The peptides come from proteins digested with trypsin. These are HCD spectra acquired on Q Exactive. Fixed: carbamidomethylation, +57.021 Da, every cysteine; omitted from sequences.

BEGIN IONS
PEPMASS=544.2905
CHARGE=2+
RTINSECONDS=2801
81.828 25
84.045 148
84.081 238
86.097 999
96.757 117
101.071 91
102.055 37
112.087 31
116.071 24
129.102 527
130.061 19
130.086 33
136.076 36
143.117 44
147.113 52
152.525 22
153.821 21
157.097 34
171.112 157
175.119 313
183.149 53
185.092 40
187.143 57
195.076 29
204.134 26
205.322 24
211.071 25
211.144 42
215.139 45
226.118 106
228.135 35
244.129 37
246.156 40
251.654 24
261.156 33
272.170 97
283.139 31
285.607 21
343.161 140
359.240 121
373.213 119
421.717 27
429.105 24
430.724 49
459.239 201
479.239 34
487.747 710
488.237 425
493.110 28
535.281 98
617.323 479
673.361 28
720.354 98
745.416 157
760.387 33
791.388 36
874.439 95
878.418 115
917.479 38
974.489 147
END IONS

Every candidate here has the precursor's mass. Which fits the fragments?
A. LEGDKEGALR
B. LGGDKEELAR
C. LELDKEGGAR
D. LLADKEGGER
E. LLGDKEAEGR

Option B.

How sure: 0.99
Fragment annotation:
imm(E-H2O) 84.045
imm(K-NH3) 84.081
imm(L/I) 86.097
imm(E) 102.055
imm(R-NH3) 112.087
a2 143.117
b2 171.112
y1 175.119
b3 228.135
internal-DK 244.129
y2 246.156
b4 343.161
y3 359.240
y6++ 373.213
b8++ 421.717
y7++ 430.724
y8++ 459.239
y9-NH3++ 479.239
y9++ 487.747
precursor-H2O++ 535.281
y5 617.323
y6 745.416
y8 917.479
y9 974.489